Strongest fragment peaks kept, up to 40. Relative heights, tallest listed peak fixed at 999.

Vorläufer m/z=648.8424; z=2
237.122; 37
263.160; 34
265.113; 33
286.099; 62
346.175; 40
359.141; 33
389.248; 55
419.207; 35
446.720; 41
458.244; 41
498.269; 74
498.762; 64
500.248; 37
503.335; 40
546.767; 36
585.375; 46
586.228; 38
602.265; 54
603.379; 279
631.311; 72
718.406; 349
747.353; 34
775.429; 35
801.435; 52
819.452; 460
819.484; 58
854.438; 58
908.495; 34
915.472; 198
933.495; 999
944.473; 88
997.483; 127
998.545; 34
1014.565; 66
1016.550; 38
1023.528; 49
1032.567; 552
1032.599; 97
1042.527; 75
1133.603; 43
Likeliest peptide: YTVNTDTLTIR - 99%
PTMs: none | Error: -1.5 ppm | Share of listed intensity explained: 63% | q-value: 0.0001 | Residues the ladder does not order: T7-L8, T9-R11
Explained peaks: 237.12 (a2), 346.18 (b3-18), 389.25 (y3), 458.24 (y8-18^2), 603.38 (y5), 718.41 (y6), 801.44 (y7-18), 819.45 (y7), 933.50 (y8), 1032.57 (y9), 1133.60 (y10)

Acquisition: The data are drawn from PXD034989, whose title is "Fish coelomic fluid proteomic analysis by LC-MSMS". The peptides result from digestion with trypsin. Data were collected on timsTOF Pro.